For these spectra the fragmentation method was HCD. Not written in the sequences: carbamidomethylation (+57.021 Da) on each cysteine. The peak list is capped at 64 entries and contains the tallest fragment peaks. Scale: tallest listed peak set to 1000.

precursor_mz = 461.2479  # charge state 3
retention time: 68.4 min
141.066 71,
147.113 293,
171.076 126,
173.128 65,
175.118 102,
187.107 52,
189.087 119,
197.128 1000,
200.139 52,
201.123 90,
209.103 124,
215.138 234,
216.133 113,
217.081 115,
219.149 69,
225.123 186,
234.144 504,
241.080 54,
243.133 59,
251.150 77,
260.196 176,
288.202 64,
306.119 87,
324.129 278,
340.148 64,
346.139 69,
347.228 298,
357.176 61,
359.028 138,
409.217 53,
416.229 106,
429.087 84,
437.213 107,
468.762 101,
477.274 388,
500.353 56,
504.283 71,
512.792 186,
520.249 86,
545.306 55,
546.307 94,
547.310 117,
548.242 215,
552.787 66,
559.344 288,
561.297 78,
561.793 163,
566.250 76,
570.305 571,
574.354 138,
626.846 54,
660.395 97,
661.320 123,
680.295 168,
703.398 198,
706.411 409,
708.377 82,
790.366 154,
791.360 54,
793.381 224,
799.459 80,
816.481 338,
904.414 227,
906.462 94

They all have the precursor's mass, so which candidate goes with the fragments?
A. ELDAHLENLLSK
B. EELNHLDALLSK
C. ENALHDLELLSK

Answer: A
The number of matched b and y ions is 12 for A, 4 for B and 6 for C.

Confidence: near certain, 99%
Peak annotations:
y10++ 570.305
y2 234.144
y8++ 477.274
y7 816.481
y3 347.228
y1 147.113
DAH internal 324.129
a2 215.138
b8-H2O 904.414
b5-H2O 548.242
y6 703.398
y9++ 512.792
b2-H2O 225.123
y10-NH3++ 561.793
b7-H2O 790.366
y5 574.354
AH internal 209.103
y2-H2O 216.133
LDAH internal 437.213
y8-NH3++ 468.762
LS internal 201.123
y7-NH3 799.459
y10-H2O++ 561.297
HL internal 251.150
b5 566.250
y9-NH3++ 504.283
LS-CO internal 173.128
b3-H2O 340.148
LEN internal 357.176
b2 243.133
y11++ 626.846